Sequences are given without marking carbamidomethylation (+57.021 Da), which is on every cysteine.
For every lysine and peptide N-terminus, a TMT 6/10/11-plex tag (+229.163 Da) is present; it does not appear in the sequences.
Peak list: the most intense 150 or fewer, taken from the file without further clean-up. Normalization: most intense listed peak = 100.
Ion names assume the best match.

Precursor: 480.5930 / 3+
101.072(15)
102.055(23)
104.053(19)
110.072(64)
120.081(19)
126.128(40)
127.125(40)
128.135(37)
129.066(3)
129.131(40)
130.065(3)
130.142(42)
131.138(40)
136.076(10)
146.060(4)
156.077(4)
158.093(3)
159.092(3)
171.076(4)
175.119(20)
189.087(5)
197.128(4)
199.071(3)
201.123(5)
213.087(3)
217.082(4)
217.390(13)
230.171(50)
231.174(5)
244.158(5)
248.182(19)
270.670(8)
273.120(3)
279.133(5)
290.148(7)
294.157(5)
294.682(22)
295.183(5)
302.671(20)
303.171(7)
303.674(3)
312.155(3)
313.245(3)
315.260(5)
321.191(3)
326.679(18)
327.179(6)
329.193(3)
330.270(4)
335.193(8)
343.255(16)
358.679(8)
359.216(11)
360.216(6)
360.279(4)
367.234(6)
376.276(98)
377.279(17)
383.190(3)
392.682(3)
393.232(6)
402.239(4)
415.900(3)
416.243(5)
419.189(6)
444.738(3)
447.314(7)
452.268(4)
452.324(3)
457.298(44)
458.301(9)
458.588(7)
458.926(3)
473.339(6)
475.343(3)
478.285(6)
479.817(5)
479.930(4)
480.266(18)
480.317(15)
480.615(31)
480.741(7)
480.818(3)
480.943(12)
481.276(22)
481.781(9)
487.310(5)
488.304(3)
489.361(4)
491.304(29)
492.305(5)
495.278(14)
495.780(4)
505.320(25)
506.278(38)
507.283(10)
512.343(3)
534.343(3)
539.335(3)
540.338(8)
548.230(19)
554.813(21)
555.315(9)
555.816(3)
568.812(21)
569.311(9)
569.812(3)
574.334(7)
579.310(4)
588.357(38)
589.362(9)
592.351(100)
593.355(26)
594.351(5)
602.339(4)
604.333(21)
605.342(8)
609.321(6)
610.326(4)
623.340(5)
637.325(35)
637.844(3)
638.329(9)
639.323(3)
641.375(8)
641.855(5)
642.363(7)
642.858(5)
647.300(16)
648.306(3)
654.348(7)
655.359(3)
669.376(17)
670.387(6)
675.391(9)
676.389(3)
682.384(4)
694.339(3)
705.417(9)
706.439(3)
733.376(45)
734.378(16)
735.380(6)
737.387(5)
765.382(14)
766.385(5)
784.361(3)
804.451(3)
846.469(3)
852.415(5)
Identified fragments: y1+ at 376.276; y2+ at 491.304; y3+ at 588.357; y3++ at 294.682; y4+ at 675.391; b1+ at 359.216; b2+ at 506.278; b3+ at 637.325; b4+ at 765.382; b5+ at 852.415; y4-H2O++ at 329.193; a2+ at 478.285; a4+ at 737.387; Imm-Q at 101.072; Imm-E at 102.055; Imm-M at 104.053; Imm-F at 120.081; whole tag at 230.171; reporter at 126.128; reporter at 127.125; reporter at 128.135; reporter at 129.131; reporter at 130.142; reporter at 131.138; whole tag isotope at 231.174; y3++ isotope at 295.183; y1+ isotope at 377.279; y2+ isotope at 492.305; b2+ isotope at 507.283; y3+ isotope at 589.362; b3+ isotope at 638.329; y4+ isotope at 676.389; b4+ isotope at 766.385
Assignment: EFMQSPDK
Confidence in the match: 99%
Modifications: only the fixed ones
Chemical formula: C58[13C]8H104N12[15N]2O19S
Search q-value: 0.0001
Protein's organism: Rattus norvegicus
Measured neutral mass: 1438.757 Da
Stretches of unproven order: none

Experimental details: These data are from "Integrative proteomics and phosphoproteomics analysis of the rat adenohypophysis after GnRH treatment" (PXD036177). The sample analysed here came from Rattus norvegicus. Conditions of this sample: material: adenohypophysis; multiplexed conditions: negative control and GnRH (gonadorelin) treated. The peptides result from digestion with trypsin. Run on Q Exactive HF, fragmented with HCD.